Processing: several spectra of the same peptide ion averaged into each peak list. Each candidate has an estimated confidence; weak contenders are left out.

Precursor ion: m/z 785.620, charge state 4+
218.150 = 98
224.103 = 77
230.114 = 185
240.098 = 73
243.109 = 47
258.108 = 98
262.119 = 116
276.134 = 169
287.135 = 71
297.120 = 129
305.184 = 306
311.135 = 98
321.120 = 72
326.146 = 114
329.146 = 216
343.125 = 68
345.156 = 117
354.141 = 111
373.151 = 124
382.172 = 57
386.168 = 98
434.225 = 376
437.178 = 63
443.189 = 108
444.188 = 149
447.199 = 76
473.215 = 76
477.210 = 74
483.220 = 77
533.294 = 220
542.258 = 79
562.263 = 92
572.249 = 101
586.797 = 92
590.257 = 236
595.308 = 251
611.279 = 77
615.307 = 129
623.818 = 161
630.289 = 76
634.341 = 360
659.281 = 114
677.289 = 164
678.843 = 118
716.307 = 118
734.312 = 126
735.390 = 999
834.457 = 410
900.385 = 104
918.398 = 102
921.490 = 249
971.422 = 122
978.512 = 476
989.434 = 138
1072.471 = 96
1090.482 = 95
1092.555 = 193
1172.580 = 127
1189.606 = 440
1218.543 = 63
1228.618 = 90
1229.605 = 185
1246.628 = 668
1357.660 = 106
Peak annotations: {"y2 +AK": 218.150, "y3 +S": 305.184, "y4 +E": 434.225, "y5 +V": 533.294, "y6 +T": 634.341, "y7 +T": 735.390, "y8 +V": 834.457, "y9 +S": 921.490, "y10 +G": 978.512, "y11 +N": 1092.555, "y12 +P": 1189.606, "y12++": 595.308, "y13 +G": 1246.628, "y13++": 623.818, "b3 +AEQ": 329.146, "b4 +G": 386.168, "b5 +G": 443.189, "b6 +F": 590.257, "b7 +S": 677.289, "b8 +G": 734.312, "b10 +PS": 918.398, "b11 +A": 989.434, "b12 +T": 1090.482, "b13 +Q": 1218.543, "y12-NH3": 1172.580, "y12-NH3++": 586.797, "y13-H2O": 1228.618, "y13-NH3": 1229.605, "y13-NH3++": 615.307, "y14-NH3": 1357.660, "y14-H2O++": 678.843, "b3-H2O": 311.135, "b6-H2O": 572.249, "b7-H2O": 659.281, "b8-H2O": 716.307, "b10-H2O": 900.385, "b11-H2O": 971.422, "b12-H2O": 1072.471, "a6": 562.263, "internal TQ": 230.114, "internal EQ-H2O": 240.098, "internal QGG": 243.109, "internal EQ": 258.108, "internal GGF": 262.119, "internal FQ": 276.134, "internal SQA": 287.135, "internal GPNG": 326.146}
Ranking:
  AEQGGFSGPSATQSQAGGFQGPNGSVTTVESAK, probability 99%
Mods: none
Species: Escherichia coli
Stretches of unproven order: A1-Q3, P9-S10, S14-Q20, A32-K33

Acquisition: Biological source: Escherichia coli. The data were collected using HCD fragmentation.